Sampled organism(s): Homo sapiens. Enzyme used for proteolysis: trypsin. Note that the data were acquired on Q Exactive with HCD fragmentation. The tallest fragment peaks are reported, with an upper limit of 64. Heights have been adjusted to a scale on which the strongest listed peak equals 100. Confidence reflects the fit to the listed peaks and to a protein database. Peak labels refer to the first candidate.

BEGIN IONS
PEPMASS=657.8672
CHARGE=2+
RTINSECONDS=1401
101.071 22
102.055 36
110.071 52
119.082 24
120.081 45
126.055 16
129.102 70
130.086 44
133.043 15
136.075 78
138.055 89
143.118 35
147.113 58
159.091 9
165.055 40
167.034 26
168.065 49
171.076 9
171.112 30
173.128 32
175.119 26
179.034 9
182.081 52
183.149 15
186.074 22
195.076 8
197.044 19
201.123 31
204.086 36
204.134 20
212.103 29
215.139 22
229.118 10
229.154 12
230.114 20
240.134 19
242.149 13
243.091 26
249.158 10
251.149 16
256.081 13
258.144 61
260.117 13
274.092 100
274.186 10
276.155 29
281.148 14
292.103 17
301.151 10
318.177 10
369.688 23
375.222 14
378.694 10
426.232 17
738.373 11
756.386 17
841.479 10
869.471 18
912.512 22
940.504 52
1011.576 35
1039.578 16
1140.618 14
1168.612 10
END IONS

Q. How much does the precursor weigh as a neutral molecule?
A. 1313.720 Da, i.e. (m/z − 1.00728) × 2.

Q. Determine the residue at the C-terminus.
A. Residue: lysine (K).

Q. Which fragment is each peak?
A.
  102.055 Imm-E
  129.102 y1-H2O+
  130.086 y1-NH3+
  147.113 y1+
  243.091 b2-NH3+
  258.144 y2-H2O+
  260.117 b2+
  276.155 y2+
  369.688 b7-H2O++
  375.222 y3+
  378.694 b7++
  426.232 b8-H2O++
  738.373 b7-H2O+
  756.386 b7+
  869.471 b8+
  912.512 a9+
  940.504 b9+
  1011.576 a10+
  1039.578 b10+
  1140.618 a11+
  1168.612 b11+

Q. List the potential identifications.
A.
#1 CRPINATLAVEK (very strong)

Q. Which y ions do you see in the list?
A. y1, y2 and y3.

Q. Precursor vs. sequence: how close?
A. Against the calculated m/z of 657.8636, the error is +5.5 ppm.

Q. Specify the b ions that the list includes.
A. b2, b7, b8, b9, b10 and b11.

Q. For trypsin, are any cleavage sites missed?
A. Zero.